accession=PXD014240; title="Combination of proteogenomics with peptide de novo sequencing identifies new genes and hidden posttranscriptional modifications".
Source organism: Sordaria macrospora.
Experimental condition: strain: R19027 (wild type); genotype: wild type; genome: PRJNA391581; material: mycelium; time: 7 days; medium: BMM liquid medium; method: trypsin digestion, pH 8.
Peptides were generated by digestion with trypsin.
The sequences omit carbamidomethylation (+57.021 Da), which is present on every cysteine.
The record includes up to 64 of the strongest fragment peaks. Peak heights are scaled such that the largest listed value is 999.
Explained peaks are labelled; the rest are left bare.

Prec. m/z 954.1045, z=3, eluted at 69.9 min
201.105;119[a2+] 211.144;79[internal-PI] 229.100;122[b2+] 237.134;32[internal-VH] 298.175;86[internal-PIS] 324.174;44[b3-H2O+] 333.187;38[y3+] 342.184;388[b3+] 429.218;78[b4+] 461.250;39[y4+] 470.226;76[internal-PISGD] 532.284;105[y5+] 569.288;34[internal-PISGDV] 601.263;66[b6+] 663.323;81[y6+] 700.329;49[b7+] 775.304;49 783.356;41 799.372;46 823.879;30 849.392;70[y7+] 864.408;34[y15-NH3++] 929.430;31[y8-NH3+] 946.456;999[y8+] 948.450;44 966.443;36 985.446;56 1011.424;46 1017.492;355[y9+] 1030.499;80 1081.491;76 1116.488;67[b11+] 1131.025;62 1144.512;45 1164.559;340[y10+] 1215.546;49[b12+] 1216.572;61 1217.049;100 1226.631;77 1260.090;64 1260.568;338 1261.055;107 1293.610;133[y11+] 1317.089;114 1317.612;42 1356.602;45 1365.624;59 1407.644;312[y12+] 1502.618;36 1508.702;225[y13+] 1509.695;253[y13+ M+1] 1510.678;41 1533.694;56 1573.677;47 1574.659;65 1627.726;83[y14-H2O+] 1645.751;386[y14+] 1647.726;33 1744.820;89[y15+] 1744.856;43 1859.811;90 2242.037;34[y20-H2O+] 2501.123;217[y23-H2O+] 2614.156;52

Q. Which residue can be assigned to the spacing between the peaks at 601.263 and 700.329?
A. The separation is 99.066, consistent with valine (V) at residue mass 99.068.

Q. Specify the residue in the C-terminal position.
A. Arginine, symbol R.

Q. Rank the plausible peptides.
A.
* MPISGDVTEADVHTNEFAPWMAQASR (99%)

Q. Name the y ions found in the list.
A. y3, y4, y5, y6, y7, y8, y9, y10, y11, y12, y13, y14 and y15.

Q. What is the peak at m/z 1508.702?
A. m/z 1508.702 = y13+; the last 13 residues (TNEFAPWMAQASR), charge 1+.